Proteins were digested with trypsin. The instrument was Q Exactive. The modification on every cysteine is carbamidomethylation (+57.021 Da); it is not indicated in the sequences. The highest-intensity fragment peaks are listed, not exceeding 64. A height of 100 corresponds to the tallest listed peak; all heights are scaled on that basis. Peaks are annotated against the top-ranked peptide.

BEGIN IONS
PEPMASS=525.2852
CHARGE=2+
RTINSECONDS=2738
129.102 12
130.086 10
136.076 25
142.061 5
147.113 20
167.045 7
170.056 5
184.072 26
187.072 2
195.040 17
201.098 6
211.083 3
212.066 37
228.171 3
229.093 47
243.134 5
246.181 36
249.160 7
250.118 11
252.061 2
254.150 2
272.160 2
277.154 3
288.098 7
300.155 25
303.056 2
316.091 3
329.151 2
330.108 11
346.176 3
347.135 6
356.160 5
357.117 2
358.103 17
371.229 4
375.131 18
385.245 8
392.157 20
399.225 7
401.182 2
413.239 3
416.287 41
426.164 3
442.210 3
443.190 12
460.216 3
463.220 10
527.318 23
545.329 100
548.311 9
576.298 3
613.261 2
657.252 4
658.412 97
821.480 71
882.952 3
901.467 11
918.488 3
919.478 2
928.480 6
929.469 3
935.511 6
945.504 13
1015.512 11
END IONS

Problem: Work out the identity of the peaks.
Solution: 147.113: y1 +K | 246.181: y2 +V | 416.287: y4 +GI | 545.329: y5 +E | 658.412: y6 +I | 821.480: y7 +Y | 935.511: y8 +N | 229.093: b2 +NN | 392.157: b3 +Y | 129.102: y1-H2O | 130.086: y1-NH3 | 228.171: y2-H2O | 527.318: y5-H2O | 918.488: y8-NH3 | 211.083: b2-H2O | 212.066: b2-NH3 | 375.131: b3-NH3 | 201.098: a2 | 187.072: int. EG | 243.134: int. IE | 249.160: int. YI-CO | 277.154: int. YI | 300.155: int. IEG | 399.225: int. EGIV | 413.239: int. IEGI | 463.220: int. YIEG | 136.076: immonium Y

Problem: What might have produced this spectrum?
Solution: NNYIEGIVK - firm, 99%